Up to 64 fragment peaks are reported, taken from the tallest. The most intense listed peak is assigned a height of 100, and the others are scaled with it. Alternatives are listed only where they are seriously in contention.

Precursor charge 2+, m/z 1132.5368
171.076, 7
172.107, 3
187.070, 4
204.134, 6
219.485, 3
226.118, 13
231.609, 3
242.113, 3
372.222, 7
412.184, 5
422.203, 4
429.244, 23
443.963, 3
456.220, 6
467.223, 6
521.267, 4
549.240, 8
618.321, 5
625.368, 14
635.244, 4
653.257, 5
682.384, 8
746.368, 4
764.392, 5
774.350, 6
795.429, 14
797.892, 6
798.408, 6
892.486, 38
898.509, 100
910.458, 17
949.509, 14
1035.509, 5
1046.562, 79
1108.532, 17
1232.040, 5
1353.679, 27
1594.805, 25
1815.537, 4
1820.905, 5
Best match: GENGSPGAP[+15.9949]GAP[+15.9949]GHPGPP[+15.9949]GPVGPAGK, probability 0.70
Observed mass: 2263.059 Da
Annotated peaks: internal-P[+15.9949]G (171.08), b(2) (187.07), y(2) (204.13), internal-PGA (226.12), internal-GSP (242.11), y(4) (372.22), internal-P[+15.9949]GAP[+15.9949]G (412.18), internal-PGPP[+15.9949]G (422.20), y(5) (429.24), internal-PGAP[+15.9949]GA (467.22), internal-PP[+15.9949]GPVG (521.27), internal-P[+15.9949]GAP[+15.9949]GH (549.24), y(7) (625.37), b(8)-NH3 (653.26), y(8) (682.38), y(9) (795.43), y(18)++ (797.89), y(10) (892.49), y(21)++ (910.46), y(11) (949.51), y(12) (1046.56), y(15) (1353.68), y(18) (1594.81)

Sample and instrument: The sample material stems from Homo sapiens. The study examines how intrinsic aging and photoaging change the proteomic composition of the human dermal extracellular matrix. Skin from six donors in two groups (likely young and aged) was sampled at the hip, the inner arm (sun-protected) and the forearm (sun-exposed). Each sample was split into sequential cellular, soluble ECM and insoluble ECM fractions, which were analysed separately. Sample details: material: skin, inner arm (sun-protected); extract: insoluble ECM fraction (CNBr digest). Peptides were produced with trypsin as the protease. The instrument was LTQ Orbitrap Velos, and the fragmentation method was HCD.